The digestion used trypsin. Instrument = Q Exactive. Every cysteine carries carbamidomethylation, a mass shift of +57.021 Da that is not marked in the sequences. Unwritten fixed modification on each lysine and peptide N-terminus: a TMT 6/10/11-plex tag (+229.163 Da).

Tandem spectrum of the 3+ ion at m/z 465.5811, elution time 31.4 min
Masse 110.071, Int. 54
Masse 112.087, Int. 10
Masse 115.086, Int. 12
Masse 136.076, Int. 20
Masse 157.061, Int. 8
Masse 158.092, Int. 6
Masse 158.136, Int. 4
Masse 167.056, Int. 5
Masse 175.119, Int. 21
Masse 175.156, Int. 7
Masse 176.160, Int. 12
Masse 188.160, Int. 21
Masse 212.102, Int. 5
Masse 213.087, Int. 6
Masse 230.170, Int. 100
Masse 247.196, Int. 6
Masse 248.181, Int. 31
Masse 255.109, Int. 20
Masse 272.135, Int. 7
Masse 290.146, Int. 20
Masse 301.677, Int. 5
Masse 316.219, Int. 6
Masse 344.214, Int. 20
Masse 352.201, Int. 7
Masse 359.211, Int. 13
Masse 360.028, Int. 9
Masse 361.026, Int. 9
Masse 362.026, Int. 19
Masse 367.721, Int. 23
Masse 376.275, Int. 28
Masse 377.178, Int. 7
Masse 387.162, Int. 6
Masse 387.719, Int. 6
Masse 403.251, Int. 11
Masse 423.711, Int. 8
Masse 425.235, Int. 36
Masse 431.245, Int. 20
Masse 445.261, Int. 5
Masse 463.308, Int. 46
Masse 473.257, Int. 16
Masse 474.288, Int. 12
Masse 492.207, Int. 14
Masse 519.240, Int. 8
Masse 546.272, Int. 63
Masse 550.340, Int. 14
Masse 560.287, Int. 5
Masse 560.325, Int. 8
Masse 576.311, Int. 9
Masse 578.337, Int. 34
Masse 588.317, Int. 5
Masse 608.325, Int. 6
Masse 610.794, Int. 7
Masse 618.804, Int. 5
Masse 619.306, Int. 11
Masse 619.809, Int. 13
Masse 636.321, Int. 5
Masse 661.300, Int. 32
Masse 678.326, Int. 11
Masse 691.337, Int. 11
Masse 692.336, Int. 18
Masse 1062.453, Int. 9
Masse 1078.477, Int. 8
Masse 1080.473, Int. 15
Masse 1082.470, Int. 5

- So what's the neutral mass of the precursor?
  Applying (m/z − 1.00728) × 3 yields 1393.721 Da.

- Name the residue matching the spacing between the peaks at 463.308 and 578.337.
  The residue matching the gap of 115.029 is aspartate (D), residue mass 115.027.

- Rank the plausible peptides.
  #1 NSDDRDSK [confident, 99%]

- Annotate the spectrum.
  Imm-R-17 (112.087) | whole tag (230.170) | a1 (316.219) | b1 (344.214) | y4-17^2 (359.211) | y4^2 (367.721) | y1 (376.275) | int. DDR (387.162) | a2 (403.251) | y5^2 (425.235) | b2 (431.245) | y2 (463.308) | b3 (546.272) | y3-18 (560.325) | y3 (578.337) | b4 (661.300)

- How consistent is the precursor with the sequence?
  Calculated m/z 465.5807 implies an error of +0.8 ppm.

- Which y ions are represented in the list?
  y1, y2, y3, y4 and y5.

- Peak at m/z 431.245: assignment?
  m/z 431.245 is assigned as b2, that is, the first 2 residues (NS), charge 1+.

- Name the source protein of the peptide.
  Cyclin-dependent kinase 11A (CDK11A, Q9UQ88), residues 37 to 44; the same sequence is also encoded elsewhere (other genes: 1).